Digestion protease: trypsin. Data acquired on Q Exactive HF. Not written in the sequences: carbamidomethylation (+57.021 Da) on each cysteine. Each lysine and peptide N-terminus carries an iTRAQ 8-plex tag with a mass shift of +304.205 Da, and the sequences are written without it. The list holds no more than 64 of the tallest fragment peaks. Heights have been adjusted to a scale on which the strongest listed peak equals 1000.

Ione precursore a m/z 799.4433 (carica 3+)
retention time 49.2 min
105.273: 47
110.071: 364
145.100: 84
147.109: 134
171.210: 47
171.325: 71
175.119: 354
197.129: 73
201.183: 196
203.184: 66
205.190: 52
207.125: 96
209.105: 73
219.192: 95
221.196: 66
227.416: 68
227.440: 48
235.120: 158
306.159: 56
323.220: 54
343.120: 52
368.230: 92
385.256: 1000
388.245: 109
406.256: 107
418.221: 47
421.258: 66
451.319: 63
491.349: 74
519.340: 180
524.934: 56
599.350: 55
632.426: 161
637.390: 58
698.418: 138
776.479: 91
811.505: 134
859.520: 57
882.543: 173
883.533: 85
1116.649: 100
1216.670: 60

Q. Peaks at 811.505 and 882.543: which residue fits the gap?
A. Gap of 71.038 observed, consistent with residue mass 71.037 for alanine (A).

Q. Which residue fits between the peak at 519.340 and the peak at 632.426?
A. That is a gap of 113.086, so it matches leucine or isoleucine (L/I) (residue mass 113.084).

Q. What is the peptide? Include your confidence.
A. TLISGM[Oxidation]IDEPHAIVVDPLR
Assignment confidence: 0.99

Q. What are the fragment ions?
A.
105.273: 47 [none]
110.071: 364 [imm(H)]
145.100: 84 [none]
147.109: 134 [none]
171.210: 47 [none]
171.325: 71 [none]
175.119: 354 [y1]
197.129: 73 [none]
201.183: 196 [none]
203.184: 66 [none]
205.190: 52 [none]
207.125: 96 [int. PH-CO]
209.105: 73 [int. HA]
219.192: 95 [none]
221.196: 66 [none]
227.416: 68 [none]
227.440: 48 [none]
235.120: 158 [int. PH]
306.159: 56 [none]
323.220: 54 [none]
343.120: 52 [none]
368.230: 92 [y3-NH3]
385.256: 1000 [y3]
388.245: 109 [none]
406.256: 107 [b1]
418.221: 47 [none]
421.258: 66 [int. HAIV]
451.319: 63 [none]
491.349: 74 [a2]
519.340: 180 [b2]
524.934: 56 [none]
599.350: 55 [y5]
632.426: 161 [b3]
637.390: 58 [none]
698.418: 138 [y6]
776.479: 91 [b5]
811.505: 134 [y7]
859.520: 57 [b6-CH4SO]
882.543: 173 [y8]
883.533: 85 [none]
1116.649: 100 [y10]
1216.670: 60 [b9-CH4SO]

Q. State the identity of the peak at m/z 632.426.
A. The peak at m/z 632.426 is b3: the first 3 residues (TLI), charge 1+.

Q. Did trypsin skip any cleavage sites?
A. Count: 0.

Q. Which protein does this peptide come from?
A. Prolow-density lipoprotein receptor-related protein 1 (LRP1, A0A452FZB2), residues 3928 to 3946; it is shared, with other genes numbering 1.